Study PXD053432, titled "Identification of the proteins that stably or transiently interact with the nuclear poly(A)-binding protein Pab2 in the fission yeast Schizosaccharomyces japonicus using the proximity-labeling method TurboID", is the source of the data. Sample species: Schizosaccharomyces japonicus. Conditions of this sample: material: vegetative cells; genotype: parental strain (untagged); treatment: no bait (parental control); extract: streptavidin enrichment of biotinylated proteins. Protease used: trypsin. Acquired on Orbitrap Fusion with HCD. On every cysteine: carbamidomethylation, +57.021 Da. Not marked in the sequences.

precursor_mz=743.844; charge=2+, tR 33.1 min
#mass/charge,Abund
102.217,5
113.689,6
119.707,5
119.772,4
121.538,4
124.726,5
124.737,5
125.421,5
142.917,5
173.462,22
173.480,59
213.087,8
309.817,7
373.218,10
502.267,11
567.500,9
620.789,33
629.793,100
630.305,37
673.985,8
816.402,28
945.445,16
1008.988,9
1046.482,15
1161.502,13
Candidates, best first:
  LDPDTEWQEPTR | 0.99
Elemental formula: C64H95N17O24
Monoisotopic mass: 1485.6736 Da
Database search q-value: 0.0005
Protein match: Svf1 family protein Svf1 (svf1, B6K4X6)
Position in protein: 282-293
Organism: Schizosaccharomyces japonicus
Precursor neutral mass: 1485.673 Da
Order taken from the database: L1-D2, W7-Q8, P10-R12
Peak annotations:
213.09	int(DP)
373.22	y3
502.27	y4
620.79	y10-H2O++
629.79	y10++
816.40	y6
945.45	y7
1046.48	y8
1161.50	y9